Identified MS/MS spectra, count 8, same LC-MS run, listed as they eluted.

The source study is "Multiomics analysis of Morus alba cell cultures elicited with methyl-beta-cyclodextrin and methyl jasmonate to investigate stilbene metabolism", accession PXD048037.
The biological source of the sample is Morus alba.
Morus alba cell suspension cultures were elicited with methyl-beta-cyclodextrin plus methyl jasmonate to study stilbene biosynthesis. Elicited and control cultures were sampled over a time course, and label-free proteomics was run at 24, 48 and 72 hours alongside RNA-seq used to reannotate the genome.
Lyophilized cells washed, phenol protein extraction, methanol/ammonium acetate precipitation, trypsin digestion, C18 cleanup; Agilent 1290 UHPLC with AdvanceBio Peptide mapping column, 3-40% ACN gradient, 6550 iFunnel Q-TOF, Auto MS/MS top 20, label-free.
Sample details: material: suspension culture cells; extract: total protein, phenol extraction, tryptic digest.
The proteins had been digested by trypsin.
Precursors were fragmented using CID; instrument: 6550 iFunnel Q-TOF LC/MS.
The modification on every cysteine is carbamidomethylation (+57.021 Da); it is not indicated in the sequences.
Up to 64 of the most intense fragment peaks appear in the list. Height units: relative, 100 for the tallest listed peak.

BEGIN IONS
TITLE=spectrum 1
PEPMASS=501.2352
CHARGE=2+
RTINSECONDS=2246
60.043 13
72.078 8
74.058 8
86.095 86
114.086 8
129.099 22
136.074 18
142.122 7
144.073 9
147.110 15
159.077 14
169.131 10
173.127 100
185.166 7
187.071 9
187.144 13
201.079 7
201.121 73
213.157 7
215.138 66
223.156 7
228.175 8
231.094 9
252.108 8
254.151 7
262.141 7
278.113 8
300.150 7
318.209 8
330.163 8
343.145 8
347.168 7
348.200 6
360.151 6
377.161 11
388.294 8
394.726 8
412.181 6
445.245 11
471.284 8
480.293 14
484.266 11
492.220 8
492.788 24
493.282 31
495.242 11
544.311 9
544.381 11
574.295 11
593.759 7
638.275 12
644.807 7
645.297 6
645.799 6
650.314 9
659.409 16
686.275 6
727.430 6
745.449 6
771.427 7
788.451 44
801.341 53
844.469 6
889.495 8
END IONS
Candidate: SLYNFDDK
Reliability: almost certain, 98%
PTMs: none
Chemical formula: C45H64N10O16
Precursor mass error: +5.7 ppm
Matched intensity: 43%
Measured neutral mass: 1000.456 Da
What each peak is: a1 60.043 | imm L/I 86.095 | y1-18 129.099 | imm Y 136.074 | y1 147.110 | a2 173.127 | b2 201.121 | y2 262.141 | internal YN 278.113 | y3 377.161 | precursor-18(2+) 492.220 | y5 638.275 | y6 801.341

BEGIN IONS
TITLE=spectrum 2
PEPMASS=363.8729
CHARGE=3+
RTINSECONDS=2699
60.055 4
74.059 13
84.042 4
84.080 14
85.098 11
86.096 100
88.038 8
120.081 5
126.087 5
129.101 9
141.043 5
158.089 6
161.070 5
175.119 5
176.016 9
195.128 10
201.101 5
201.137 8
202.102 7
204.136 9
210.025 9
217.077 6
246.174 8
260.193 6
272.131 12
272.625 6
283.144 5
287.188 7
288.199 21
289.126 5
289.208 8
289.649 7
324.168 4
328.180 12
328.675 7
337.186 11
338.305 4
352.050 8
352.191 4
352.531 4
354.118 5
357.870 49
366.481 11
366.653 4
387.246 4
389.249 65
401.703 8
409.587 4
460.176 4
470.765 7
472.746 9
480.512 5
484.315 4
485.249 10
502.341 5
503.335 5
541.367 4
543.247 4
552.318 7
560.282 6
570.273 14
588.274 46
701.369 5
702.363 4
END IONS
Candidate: KWTDGLTLR
Reliability: highly likely, 85%
PTMs: none
Chemical formula: C49H80N14O14
Precursor mass error: -0.9 ppm
Matched intensity: 57%
Measured neutral mass: 1088.597 Da
What each peak is: imm T 74.059 | imm K-17 84.080 | imm L/I 86.096 | imm D 88.038 | y1 175.119 | y3(2+) 195.128 | a2 287.188 | y2 288.199 | precursor-18(3+) 357.870 | y3 389.249 | b7(2+) 401.703 | y8-17(2+) 472.746 | y4-18 484.315 | y4 502.341 | a5 560.282 | b5-18 570.273 | b5 588.274 | b6 701.369

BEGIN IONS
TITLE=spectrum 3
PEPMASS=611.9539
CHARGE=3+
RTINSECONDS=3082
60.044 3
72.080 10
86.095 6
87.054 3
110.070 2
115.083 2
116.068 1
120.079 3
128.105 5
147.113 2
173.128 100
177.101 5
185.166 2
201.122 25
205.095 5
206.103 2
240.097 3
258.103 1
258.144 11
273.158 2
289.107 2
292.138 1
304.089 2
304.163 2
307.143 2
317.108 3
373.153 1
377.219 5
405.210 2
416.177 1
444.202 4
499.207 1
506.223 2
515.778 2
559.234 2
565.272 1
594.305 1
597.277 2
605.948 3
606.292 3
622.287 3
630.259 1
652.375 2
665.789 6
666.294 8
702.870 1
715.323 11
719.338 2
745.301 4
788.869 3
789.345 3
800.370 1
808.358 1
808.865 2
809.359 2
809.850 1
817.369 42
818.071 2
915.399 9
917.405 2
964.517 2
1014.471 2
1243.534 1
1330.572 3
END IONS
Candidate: SIGFVSDNVGLDADHCK
Reliability: almost certain, 99%
PTMs: only the fixed ones
Chemical formula: C77H120N22O28S
Precursor mass error: +1.9 ppm
Matched intensity: 83%
Measured neutral mass: 1832.840 Da
What each peak is: a1 60.044 | imm V 72.080 | imm L/I 86.095 | imm H 110.070 | imm F 120.079 | y1 147.113 | a2 173.128 | internal GF-28 177.101 | b2 201.122 | internal GF 205.095 | b3 258.144 | y2 307.143 | internal SDN 317.108 | y6(2+) 373.153 | a4 377.219 | b4 405.210 | internal VSDN 416.177 | y3 444.202 | y4 559.234 | precursor-18(3+) 605.948 | y5 630.259 | y12(2+) 665.789 | y12(2+)+i 666.294 | y13(2+) 715.323 | y6 745.301 | y14(2+) 788.869 | y15-18(2+) 808.358 | y15-17(2+) 808.865 | y15(2+) 817.369 | y8 915.399 | y9 1014.471 | y11 1243.534 | y12 1330.572

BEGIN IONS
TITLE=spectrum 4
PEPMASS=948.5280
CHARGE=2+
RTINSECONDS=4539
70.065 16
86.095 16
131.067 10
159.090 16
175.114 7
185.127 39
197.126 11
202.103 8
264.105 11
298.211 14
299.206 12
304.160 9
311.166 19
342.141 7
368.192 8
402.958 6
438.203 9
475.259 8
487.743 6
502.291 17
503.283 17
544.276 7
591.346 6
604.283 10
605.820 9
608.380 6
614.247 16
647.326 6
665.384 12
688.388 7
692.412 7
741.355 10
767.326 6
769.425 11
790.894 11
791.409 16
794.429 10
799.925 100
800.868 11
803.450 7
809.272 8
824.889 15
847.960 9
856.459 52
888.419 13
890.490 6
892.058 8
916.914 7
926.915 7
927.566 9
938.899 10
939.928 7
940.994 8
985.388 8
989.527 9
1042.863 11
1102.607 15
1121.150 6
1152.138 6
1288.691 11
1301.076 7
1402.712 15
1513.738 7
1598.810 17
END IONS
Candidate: AILPVNGEISVDSVVVER
Reliability: almost certain, 99%
PTMs: none
Chemical formula: C83H142N22O28
Precursor mass error: +2.7 ppm
Matched intensity: 51%
Measured neutral mass: 1895.041 Da
What each peak is: imm P 70.065 | imm L/I 86.095 | b2 185.127 | internal PV 197.126 | b3 298.211 | y2 304.160 | internal PVNG 368.192 | y4 502.291 | b6-17 591.346 | b6 608.380 | y6 688.388 | y15-17(2+) 791.409 | b8 794.429 | y15(2+) 799.925 | y16-17(2+) 847.960 | y16(2+) 856.459 | b9-17 890.490 | y9 989.527 | y10 1102.607 | y12 1288.691 | y13 1402.712 | y15 1598.810

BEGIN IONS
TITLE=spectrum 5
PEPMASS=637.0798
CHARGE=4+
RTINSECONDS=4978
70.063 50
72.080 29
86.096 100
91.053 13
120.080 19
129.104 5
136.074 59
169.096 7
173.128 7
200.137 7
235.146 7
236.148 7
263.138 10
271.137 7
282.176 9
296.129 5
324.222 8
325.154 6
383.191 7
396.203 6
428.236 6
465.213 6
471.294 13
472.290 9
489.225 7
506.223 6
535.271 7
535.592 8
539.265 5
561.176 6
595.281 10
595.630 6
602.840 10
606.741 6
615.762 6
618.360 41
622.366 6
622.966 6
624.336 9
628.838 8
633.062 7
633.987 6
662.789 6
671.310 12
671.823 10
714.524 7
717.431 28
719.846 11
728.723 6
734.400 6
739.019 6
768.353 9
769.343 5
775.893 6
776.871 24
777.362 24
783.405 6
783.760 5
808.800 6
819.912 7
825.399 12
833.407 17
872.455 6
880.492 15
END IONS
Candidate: APLIDNPDFKDDPNLYVFPNLK
Reliability: highly likely, 90%
PTMs: none
Chemical formula: C119H177N27O35
Precursor mass error: +0.0 ppm
Matched intensity: 62%
Measured neutral mass: 2544.290 Da
What each peak is: imm P 70.063 | imm V 72.080 | imm L/I 86.096 | imm F 120.080 | imm Y 136.074 | b2 169.096 | internal YV-28 235.146 | y4(2+) 236.148 | internal YV 263.138 | b3 282.176 | y4 471.294 | internal DFKD 506.223 | y10(2+) 602.840 | y5 618.360 | b6 624.336 | b12(2+) 671.310 | y6 717.431 | b13(2+) 719.846 | b14-17(2+) 768.353 | b14(2+) 776.871 | b15(2+) 833.407 | y7 880.492

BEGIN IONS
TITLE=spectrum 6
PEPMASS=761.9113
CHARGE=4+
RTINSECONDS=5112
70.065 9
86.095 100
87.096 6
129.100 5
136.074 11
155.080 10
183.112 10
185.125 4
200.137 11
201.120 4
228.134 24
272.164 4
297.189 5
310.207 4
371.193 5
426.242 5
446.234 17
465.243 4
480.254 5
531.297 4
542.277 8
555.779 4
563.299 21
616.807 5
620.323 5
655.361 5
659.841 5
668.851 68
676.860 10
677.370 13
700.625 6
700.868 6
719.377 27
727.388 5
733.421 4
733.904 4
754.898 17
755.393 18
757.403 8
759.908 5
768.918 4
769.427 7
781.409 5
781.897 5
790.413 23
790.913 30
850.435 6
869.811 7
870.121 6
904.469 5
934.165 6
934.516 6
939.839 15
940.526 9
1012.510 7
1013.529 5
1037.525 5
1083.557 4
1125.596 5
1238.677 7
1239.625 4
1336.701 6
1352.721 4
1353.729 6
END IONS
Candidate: LNPLVSHLSLYDIAATPGVAADVSHINTR
Reliability: highly likely, 90%
PTMs: none
Chemical formula: C135H218N38O42
Precursor mass error: +2.3 ppm
Matched intensity: 70%
Measured neutral mass: 3043.616 Da
What each peak is: imm P 70.065 | imm L/I 86.095 | imm Y 136.074 | internal PG 155.080 | a2 200.137 | b2 228.134 | a3 297.189 | internal DIAA 371.193 | y13(3+) 446.234 | y10(2+) 542.277 | y12(2+) 620.323 | y13-18(2+) 659.841 | y13(2+) 668.851 | b12(2+) 676.860 | y14(2+) 719.377 | y6 727.388 | y15(2+) 754.898 | precursor-18(4+) 757.403 | b14-18(2+) 759.908 | b14(2+) 768.918 | b14(2+)+i 769.427 | y16-18(2+) 781.409 | y16-17(2+) 781.897 | y16(2+) 790.413 | y16(2+)+i 790.913 | y18(2+) 904.469 | y27(3+) 939.839 | y9 1012.510 | y10 1083.557 | y12 1239.625 | y13 1336.701 | b12 1352.721 | b12+i 1353.729

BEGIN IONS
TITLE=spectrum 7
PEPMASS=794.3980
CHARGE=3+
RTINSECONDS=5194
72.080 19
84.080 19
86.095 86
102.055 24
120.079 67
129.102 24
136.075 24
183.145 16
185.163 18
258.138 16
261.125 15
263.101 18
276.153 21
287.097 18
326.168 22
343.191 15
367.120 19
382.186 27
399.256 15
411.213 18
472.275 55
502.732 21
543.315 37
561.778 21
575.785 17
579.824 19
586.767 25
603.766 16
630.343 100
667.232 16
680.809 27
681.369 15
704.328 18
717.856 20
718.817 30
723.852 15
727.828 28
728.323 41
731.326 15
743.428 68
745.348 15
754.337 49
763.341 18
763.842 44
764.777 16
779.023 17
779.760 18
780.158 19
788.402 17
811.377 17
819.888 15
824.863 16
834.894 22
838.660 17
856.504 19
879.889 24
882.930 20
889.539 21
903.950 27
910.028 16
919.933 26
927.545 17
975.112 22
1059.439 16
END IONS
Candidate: TGNELAKDDDFFTALISAPVEK
Reliability: highly likely, 90%
PTMs: none
Chemical formula: C106H165N25O37
Precursor mass error: -3.2 ppm
Matched intensity: 56%
Measured neutral mass: 2380.172 Da
What each peak is: imm V 72.080 | imm K-17 84.080 | imm L/I 86.095 | imm E 102.055 | imm F 120.079 | y1-18 129.102 | internal DF 263.101 | y2 276.153 | internal PVE 326.168 | internal TALI 399.256 | y4 472.275 | y5 543.315 | y11-17(2+) 579.824 | b11(2+) 603.766 | y6 630.343 | b13-18(2+) 718.817 | b13(2+) 727.828 | b13(2+)+i 728.323 | y7 743.428 | b14-18(2+) 754.337 | b14(2+) 763.341 | precursor-18(3+) 788.402 | b15-17(2+) 811.377 | b15(2+) 819.888 | y8 856.504 | b17(2+) 919.933 | y9 927.545 | b10 1059.439

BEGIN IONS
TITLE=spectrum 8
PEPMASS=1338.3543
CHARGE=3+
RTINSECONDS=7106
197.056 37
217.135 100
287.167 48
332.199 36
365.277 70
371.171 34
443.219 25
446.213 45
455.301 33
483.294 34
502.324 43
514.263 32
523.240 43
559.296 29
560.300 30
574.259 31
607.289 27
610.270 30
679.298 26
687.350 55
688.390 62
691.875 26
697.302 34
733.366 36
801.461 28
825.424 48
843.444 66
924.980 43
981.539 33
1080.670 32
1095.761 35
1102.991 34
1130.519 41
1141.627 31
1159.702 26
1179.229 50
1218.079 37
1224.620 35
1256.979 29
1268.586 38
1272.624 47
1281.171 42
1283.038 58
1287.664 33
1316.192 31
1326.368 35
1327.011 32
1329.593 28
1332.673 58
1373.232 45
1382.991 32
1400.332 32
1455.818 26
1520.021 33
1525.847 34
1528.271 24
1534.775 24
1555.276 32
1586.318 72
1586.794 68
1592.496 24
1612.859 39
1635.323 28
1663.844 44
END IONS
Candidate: MIGSGLQGVDFYAINTDAQALVHSAAENPLQIGELLTR
Reliability: highly likely, 90%
PTMs: none
Chemical formula: C176H282N48O57S
Precursor mass error: +1.2 ppm
Matched intensity: 31%
Measured neutral mass: 4012.041 Da
What each peak is: a2 217.135 | b4-18 371.171 | b5 446.213 | b6 559.296 | b7 687.350 | y6 688.390 | y12(2+) 691.875 | b9-18 825.424 | b9 843.444 | y36(3+) 1256.979 | b12 1268.586 | y24(2+) 1281.171 | precursor-17(3+) 1332.673 | y26(2+) 1373.232 | y28(2+) 1528.271 | y30(2+) 1635.323 | y31(2+) 1663.844